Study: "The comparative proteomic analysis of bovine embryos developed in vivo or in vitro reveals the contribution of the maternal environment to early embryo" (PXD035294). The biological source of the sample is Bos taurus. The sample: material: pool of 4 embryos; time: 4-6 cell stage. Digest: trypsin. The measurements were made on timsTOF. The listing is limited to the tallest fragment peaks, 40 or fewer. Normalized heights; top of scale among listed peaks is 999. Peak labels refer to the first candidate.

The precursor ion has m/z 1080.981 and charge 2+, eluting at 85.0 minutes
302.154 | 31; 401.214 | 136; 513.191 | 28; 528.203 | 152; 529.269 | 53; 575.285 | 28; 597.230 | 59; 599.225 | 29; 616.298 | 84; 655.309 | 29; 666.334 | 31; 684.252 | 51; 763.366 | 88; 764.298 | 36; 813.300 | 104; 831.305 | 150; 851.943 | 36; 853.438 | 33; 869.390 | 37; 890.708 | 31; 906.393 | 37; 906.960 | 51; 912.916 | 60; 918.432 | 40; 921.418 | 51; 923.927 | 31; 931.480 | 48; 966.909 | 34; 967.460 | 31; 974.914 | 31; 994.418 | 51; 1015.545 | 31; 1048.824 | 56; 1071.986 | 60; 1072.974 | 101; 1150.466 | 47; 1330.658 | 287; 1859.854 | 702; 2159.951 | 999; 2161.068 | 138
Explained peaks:
  401.214 y3+
  528.203 b4+
  529.269 y4+
  597.230 b5-H2O+
  616.298 y5+
  684.252 b6-H2O+
  763.366 y6+
  813.300 b7-H2O+
  831.305 b7+
  921.418 y16-H2O++
  1071.986 prec-H2O++
  1330.658 y11+
  1859.854 y16+
Assignment: DWPESSEPIEDIFSQPER, probability 90%
Modifications: none
Elemental formula: C95H137N23O35
Calculated mass: 2159.9647 Da
Explained intensity: 48%
Protein match: NACHT, LRR and PYD domains-containing protein 9 (NLRP9, Q288C4)
Residues: 209-226
Organism: Bos taurus